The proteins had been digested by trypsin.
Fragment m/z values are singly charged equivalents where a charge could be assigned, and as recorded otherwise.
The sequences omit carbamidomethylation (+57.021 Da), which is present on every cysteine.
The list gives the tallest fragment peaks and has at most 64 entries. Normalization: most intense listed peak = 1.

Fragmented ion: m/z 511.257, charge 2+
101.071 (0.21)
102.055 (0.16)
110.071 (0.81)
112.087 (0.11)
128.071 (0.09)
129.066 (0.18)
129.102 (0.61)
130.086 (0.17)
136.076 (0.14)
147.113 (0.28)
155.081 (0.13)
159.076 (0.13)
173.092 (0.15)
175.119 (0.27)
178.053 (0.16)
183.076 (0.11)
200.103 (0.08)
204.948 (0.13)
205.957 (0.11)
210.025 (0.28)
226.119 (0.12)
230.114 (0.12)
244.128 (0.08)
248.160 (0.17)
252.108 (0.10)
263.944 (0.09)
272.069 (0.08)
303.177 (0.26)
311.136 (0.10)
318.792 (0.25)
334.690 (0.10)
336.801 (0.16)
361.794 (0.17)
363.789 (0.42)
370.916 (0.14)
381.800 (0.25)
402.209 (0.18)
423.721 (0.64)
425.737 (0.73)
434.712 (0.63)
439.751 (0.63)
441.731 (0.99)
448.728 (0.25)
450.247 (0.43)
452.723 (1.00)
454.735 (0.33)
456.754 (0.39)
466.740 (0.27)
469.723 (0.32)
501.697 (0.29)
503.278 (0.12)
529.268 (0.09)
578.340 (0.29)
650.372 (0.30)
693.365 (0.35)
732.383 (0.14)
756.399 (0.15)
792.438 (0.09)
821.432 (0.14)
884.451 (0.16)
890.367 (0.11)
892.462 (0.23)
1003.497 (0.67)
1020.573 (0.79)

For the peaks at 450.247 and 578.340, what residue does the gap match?
gap=128.093; residue=lysine (K); residue mass=128.095

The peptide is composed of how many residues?
Number of residues: 9.

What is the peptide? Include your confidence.
* EAQDKFGAR (99%)

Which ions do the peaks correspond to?
101.071 = imm. Q; 102.055 = a1; 112.087 = imm. R-17; 173.092 = a2; 175.119 = y1; 183.076 = b2-18; 303.177 = y3; 311.136 = b3-18; 402.209 = y7-18^2+; 450.247 = y4; 578.340 = y5; 693.365 = y6; 821.432 = y7; 892.462 = y8

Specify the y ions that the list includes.
y1, y3, y4, y5, y6, y7 and y8.

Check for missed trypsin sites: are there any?
1 missed: after K5.

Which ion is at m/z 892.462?
The ion y8 accounts for m/z 892.462: the last 8 residues (AQDKFGAR), charge 1+.